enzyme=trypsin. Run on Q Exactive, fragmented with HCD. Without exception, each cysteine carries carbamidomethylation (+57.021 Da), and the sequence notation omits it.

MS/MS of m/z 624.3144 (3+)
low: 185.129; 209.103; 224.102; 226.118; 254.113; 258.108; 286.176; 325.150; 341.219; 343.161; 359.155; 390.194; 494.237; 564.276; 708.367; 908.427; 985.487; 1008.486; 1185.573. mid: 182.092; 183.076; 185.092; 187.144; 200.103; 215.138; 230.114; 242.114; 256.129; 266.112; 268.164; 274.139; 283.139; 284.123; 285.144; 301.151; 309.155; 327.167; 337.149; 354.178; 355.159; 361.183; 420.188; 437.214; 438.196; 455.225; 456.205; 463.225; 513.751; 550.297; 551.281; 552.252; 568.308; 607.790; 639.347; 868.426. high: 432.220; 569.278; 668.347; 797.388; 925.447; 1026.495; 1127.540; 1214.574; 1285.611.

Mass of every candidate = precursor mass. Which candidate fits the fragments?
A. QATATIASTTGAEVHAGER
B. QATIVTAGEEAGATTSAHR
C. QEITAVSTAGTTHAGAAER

It is A, QATATIASTTGAEVHAGER.

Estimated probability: 99%
Ions assigned:
m/z 182.09: b2-H2O
m/z 183.08: b2-NH3
m/z 185.13: int IA
m/z 187.14: int TI-CO
m/z 200.10: b2
m/z 209.10: int HA
m/z 215.14: int TI
m/z 230.11: int TGA
m/z 256.13: int TAT-H2O
m/z 258.11: int GAE
m/z 268.16: int ATI-H2O
m/z 274.14: int TAT
m/z 283.14: b3-H2O
m/z 284.12: b3-NH3
m/z 285.14: y5++
m/z 286.18: int ATI
m/z 301.15: b3
m/z 354.18: b4-H2O
m/z 355.16: b4-NH3
m/z 359.16: int TGAE
m/z 361.18: y3
m/z 390.19: y7-H2O++
m/z 432.22: y4
m/z 437.21: int AEVH
m/z 455.23: b5-H2O
m/z 456.21: b5-NH3
m/z 463.23: y9++
m/z 513.75: y10++
m/z 552.25: y5-NH3
m/z 564.28: y11++
m/z 568.31: b6-H2O
m/z 569.28: y5
m/z 607.79: y12++
m/z 639.35: b7-H2O
m/z 668.35: y6
m/z 797.39: y7
m/z 868.43: y8
m/z 908.43: y9-NH3
m/z 925.45: y9
m/z 985.49: b11-H2O
m/z 1008.49: y10-H2O
m/z 1026.50: y10
m/z 1127.54: y11
m/z 1185.57: b13-H2O
m/z 1214.57: y12
m/z 1285.61: y13